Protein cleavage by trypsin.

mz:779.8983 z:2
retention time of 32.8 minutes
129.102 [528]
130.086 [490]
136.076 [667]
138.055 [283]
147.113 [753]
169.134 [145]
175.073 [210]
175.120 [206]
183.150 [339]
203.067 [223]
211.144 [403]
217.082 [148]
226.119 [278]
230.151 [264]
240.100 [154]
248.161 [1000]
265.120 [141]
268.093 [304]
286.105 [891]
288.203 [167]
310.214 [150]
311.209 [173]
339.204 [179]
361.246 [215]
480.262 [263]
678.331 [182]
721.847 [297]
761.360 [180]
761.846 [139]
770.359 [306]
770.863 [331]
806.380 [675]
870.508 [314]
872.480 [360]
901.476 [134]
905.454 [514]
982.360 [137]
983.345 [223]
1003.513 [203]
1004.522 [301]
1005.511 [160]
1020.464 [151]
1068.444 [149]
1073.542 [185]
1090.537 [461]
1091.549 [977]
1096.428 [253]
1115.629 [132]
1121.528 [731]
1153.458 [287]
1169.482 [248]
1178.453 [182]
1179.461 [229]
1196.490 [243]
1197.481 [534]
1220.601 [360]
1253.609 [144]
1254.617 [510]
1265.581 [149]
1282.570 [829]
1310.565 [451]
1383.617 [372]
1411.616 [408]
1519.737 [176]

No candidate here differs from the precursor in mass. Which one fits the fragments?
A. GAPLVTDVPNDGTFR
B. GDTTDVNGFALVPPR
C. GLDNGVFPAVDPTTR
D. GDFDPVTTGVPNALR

Option A. Per candidate, the matched b and y ions number 9 for A, 1 for B, 2 for C and 2 for D.

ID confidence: confident, 99%
Peak assignments: 175.120 y1 | 226.119 b3 | 311.209 a4 | 339.204 b4 | 480.262 y4 | 806.380 y7 | 905.454 y8 | 1020.464 y9 | 1121.528 y10 | 1220.601 y11